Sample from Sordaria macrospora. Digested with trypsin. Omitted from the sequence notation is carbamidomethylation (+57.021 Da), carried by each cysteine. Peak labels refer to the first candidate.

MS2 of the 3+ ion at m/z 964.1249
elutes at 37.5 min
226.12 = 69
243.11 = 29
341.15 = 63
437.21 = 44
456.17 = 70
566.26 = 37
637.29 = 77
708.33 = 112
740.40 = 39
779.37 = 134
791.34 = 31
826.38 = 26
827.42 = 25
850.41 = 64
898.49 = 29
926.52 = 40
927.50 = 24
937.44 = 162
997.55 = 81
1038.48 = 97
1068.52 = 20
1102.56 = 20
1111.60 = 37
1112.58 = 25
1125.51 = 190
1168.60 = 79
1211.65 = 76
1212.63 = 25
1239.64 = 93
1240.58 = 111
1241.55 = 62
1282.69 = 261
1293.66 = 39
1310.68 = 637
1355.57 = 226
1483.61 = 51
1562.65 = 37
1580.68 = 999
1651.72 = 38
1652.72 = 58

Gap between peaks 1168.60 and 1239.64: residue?
Difference 71.04, in line with alanine (A) (residue mass 71.04).

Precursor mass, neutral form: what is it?
Multiplying (m/z − 1.00728) by 3 gives a neutral mass of 2889.353 Da.

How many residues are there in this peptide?
Peptide length = 29 residues.

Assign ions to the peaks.
1580.68 (y(15)), 1310.68 (b(14)), 1282.69 (a(14)), 1355.57 (y(13)), 1125.51 (y(11)), 937.44 (y(9)), 779.37 (y(7)), 708.33 (y(6)), 1038.48 (y(10)), 1239.64 (b(13)), 997.55 (b(10)), 1168.60 (b(12)), 637.29 (y(5)), 1211.65 (a(13)), 456.17 (internal PQDD), 226.12 (internal PQ), 850.41 (y(8)), 341.15 (internal PQD), 1652.72 (y(16) M+1), 437.21 (y(3)), 1293.66 (b(14)-NH3), 740.40 (b(7)), 1651.72 (y(16)), 566.26 (y(4)), 243.11 (internal ANG), 826.38 (y(26)^3)

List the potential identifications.
[Acetyl]-SKRPSAASVANGAAPQDDSTSAAAAEFDR (98%)